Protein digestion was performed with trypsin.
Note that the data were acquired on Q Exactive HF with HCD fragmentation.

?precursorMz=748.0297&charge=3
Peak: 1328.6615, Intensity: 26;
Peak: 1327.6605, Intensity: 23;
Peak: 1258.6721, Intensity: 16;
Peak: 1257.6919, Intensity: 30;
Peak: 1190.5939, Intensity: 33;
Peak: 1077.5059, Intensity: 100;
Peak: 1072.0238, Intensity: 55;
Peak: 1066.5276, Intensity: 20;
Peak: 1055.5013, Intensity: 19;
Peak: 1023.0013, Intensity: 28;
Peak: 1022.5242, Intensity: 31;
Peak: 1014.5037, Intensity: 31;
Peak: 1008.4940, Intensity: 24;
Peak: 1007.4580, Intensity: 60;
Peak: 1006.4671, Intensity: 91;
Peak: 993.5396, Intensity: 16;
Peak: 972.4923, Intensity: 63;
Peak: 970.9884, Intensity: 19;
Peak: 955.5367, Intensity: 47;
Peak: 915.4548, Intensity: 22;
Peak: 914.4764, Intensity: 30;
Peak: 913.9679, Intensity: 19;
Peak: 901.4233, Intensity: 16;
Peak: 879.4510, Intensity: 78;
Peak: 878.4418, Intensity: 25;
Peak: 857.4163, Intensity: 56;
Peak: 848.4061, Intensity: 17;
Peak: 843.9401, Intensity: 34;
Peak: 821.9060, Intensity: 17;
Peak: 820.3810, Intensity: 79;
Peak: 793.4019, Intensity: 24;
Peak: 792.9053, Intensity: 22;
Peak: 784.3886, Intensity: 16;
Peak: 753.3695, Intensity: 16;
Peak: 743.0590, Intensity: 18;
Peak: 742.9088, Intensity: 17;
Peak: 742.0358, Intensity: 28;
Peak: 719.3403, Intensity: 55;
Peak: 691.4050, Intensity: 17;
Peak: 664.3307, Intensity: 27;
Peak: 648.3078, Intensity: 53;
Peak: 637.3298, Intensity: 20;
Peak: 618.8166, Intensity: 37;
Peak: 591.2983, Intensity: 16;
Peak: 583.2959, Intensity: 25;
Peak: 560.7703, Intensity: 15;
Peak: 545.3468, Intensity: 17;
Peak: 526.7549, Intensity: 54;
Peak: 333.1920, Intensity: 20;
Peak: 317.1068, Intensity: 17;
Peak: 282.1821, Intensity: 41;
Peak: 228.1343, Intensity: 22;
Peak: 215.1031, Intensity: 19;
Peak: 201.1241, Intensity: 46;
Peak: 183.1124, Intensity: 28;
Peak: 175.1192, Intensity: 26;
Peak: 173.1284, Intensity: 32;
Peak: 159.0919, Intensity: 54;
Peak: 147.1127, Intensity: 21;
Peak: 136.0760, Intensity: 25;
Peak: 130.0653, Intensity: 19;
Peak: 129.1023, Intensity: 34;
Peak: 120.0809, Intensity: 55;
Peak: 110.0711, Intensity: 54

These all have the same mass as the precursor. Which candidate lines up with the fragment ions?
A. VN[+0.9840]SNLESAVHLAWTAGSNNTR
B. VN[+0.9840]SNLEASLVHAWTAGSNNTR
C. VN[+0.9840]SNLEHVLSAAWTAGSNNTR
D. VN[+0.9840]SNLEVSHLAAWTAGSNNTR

Final answer: A, VN[+0.9840]SNLESAVHLAWTAGSNNTR.

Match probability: 0.98
Fragment ions:
* 175.1192 = y1
* 648.3078 = y6
* 719.3403 = y7
* 820.3810 = y8
* 1006.4671 = y9
* 1077.5059 = y10
* 1190.5939 = y11
* 1327.6605 = y12
* 664.3307 = y12++
* 792.9053 = y15++
* 857.4163 = y16++
* 913.9679 = y17++
* 970.9884 = y18++
* 1014.5037 = y19++
* 1072.0238 = y20++
* 215.1031 = b2
* 915.4548 = b9
* 526.7549 = b10++
* 583.2959 = b11++
* 618.8166 = b12++
* 784.3886 = y15-NH3++
* 848.4061 = y16-H2O++
* 753.3695 = b14-H2O++
* 742.0358 = prec-H2O+++
* 228.1343 = internal NL
* 110.0711 = imm(H)
* 159.0919 = imm(W)
* 793.4019 = y15++ iso1
* 914.4764 = y17++ iso1
* 1328.6615 = y12 iso1